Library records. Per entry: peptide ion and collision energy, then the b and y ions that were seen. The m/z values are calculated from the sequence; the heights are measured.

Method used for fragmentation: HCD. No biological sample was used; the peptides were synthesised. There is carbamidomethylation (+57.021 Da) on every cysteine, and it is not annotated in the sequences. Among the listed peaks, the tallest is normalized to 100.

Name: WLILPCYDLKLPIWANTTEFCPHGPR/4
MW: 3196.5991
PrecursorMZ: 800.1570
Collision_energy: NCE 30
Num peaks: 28
175.119 10 y1
272.172 100 y2
300.171 100 b2
329.193 19 y3
413.255 46 b3
435.706 3 y7^2
466.252 2 y4
526.339 7 b4
550.751 3 y9^2
563.305 38 y5
594.951 2 y15^3
601.275 7 y10^2
658.296 6 y11^2
693.815 8 y12^2
723.336 18 y6
786.854 13 y13^2
870.404 25 y7
891.430 33 y22^3
891.923 11 y15^2
929.124 8 y23^3
948.465 7 y16^2
999.447 22 y8
1008.503 6 b25^3
1100.494 25 y9
1201.542 14 y10
1315.585 17 y11
1336.641 9 y22^2
1386.622 9 y12

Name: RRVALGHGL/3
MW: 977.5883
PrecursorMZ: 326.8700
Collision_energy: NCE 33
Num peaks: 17
132.102 21 y1
157.108 7 b2^2
189.123 10 y2
206.643 1 b3^2
242.161 8 b4^2
298.703 9 b5^2
326.182 3 y3
327.214 100 b6^2
383.204 2 y4
395.743 5 b7^2
412.278 1 b3
424.254 5 b8^2
483.315 2 b4
496.288 1 y5
567.325 1 y6
596.399 3 b5
653.421 13 b6

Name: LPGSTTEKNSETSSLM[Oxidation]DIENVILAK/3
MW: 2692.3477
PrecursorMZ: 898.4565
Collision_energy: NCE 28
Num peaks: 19
147.113 49 y1
211.144 44 b2
218.150 62 y2
268.166 16 b3
331.234 83 y3
355.198 18 b4
444.318 60 y4
581.313 20 y10^2
637.855 16 y11^2
657.429 22 y6
686.336 20 b7
710.334 21 b14^2
775.411 27 y14^2
786.472 68 y7
928.473 23 b9
954.449 19 b18^2
1014.583 100 y9
1161.618 71 y10
1245.596 22 b12

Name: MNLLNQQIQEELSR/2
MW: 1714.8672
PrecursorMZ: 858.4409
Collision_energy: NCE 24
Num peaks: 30
175.119 8 y1
246.091 53 b2
262.151 20 y2
359.175 93 b3
375.235 17 y3
472.259 21 b4
504.278 19 y4
565.794 2 y9^2
586.302 13 b5
622.815 7 y10^2
633.320 26 y5
679.357 10 y11^2
714.360 12 b6
735.899 24 y12^2
761.379 58 y6
792.921 5 y13^2
842.419 9 b7
874.463 46 y7
955.503 10 b8
1002.521 47 y8
1083.562 4 b9
1130.580 39 y9
1212.604 4 b10
1244.623 100 y10
1341.647 5 b11
1357.707 33 y11
1454.731 4 b12
1470.791 6 y12
1541.763 1 b13
1584.834 1 y13

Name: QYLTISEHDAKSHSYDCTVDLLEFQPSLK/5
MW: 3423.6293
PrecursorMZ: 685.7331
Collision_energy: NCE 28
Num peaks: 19
147.113 18 y1
260.197 10 y2
292.129 15 b2
347.229 7 y3
360.208 5 y6^2
405.213 7 b3
444.282 100 y4
572.340 7 y5
712.981 6 b18^3
719.409 68 y6
784.346 14 b20^3
848.451 78 y7
880.916 6 b15^2
914.445 9 y15^2
961.535 17 y8
1087.505 13 b9
1176.016 14 b20^2
1189.646 10 y10
1232.558 5 b21^2

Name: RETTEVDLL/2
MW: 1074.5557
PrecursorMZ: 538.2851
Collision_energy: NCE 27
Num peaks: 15
132.102 13 y1
245.186 10 y2
286.151 1 b2
309.148 1 b5^2
358.682 4 b6^2
360.213 1 y3
387.199 1 b3
416.196 6 b7^2
472.738 1 b8^2
488.246 3 b4
617.289 22 b5
689.372 1 y6
716.357 13 b6
831.384 100 b7
944.468 29 b8

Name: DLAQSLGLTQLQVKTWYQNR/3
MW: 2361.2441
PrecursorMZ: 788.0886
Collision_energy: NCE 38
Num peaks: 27
175.119 23 y1
229.118 100 b2
289.162 6 y2
300.155 27 b3
417.220 15 y3
428.214 3 b4
498.257 4 y7^2
515.246 4 b5
547.791 2 y8^2
580.284 28 y4
611.820 3 y9^2
668.362 7 y10^2
732.391 6 y11^2
766.363 32 y5
782.915 16 y12^2
839.457 6 y13^2
867.411 66 y6
867.968 16 y14^2
924.510 7 y15^2
968.026 10 y16^2
995.506 60 y7
1094.573 44 b19^2
1094.574 44 y8
1222.633 45 y9
1335.717 28 y10
1463.775 12 y11
1564.823 13 y12

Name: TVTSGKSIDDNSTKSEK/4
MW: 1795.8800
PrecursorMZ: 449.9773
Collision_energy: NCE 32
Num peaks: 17
147.113 56 y1
201.123 97 b2
340.185 15 y6^2
363.187 57 y3
397.206 30 y7^2
446.225 15 b5
491.282 22 y4
499.246 45 y14^3
512.233 48 y9^2
532.929 100 y15^3
592.330 39 y5
612.291 41 y11^2
676.339 36 y12^2
679.362 34 y6
704.849 45 y13^2
748.365 52 y14^2
1023.459 32 y9

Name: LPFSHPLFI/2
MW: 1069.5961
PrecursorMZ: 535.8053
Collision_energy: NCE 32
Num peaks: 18
132.102 32 y1
211.144 49 b2
279.170 100 y2
291.655 4 b5^2
340.182 75 b6^2
358.213 22 b3
392.254 5 y3
396.724 17 b7^2
479.263 56 y8^2
489.307 50 y4
582.303 56 b5
626.366 9 y5
679.356 67 b6
713.398 15 y6
792.440 32 b7
860.466 45 y7
939.509 15 b8
957.519 54 y8